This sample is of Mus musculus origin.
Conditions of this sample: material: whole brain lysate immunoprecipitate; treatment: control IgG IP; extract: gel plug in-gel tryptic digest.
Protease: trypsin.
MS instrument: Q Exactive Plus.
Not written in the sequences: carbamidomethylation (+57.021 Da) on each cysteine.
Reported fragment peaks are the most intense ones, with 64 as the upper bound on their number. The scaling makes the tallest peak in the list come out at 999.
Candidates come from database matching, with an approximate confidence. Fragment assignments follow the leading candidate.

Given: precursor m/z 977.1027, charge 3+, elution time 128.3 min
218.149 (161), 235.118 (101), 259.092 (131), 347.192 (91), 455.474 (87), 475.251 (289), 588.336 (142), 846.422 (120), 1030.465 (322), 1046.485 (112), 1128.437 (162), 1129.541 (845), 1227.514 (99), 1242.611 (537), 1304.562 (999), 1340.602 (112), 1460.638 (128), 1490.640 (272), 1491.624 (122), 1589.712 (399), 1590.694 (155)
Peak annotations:
mz,ion
218.149,y2
347.192,y3
475.251,y4
588.336,y5
846.422,y7
1128.437,y9
1227.514,y10
1340.602,y11
1046.485,b9
1304.562,b11
1490.640,b12
1589.712,b13
1030.465,y9-H3PO4
1129.541,y10-H3PO4
259.092,EE internal
Sequence: SSQSERELEEEWVIVS[+79.9663]DEEIQEAK (0.90)
Mods: phosphorylation on S16
Molecular formula: C120H190N31O52P
Share of listed intensity explained: 79%
Bond coverage: 11 of 23
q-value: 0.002
Source protein: Ankyrin-2 (Ank2, Q8C8R3)
Location: 1547-1570
Residues whose order the peaks leave open: S1-E9, S16-D17, A23-K24